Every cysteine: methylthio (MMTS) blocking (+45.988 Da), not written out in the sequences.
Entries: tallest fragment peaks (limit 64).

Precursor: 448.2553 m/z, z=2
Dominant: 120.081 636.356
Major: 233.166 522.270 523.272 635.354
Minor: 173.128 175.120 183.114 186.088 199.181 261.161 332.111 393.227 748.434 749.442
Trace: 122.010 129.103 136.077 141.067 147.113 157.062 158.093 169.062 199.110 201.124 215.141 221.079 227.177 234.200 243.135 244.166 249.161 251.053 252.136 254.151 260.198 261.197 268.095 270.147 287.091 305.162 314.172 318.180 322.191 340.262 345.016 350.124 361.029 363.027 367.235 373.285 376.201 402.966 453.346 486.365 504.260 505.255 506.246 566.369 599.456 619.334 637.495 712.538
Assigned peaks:
175.120	y1
322.191	y2
393.227	y3
522.270	y4
635.354	y5
318.180	y5++
748.434	y6
261.161	b2
158.093	y1-NH3
305.162	y2-NH3
376.201	y3-NH3
504.260	y4-H2O
233.166	a2
199.181	int LI-CO
215.141	int IE-CO
227.177	int LI
243.135	int IE
314.172	int IEA
120.081	imm F
Proposed sequence: FLIEAFR (confidence 99%)
PTMs: none; Chemical formula: C44H66N10O10; Mass error: -0.3 ppm; Share of listed intensity explained: 54%; Cleavages seen: 6 of 6; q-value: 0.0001; Protein's organism: Saccharomyces cerevisiae; Precursor neutral mass: 894.496 Da

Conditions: This sample is of Saccharomyces cerevisiae origin. The peptides come from proteins digested with trypsin.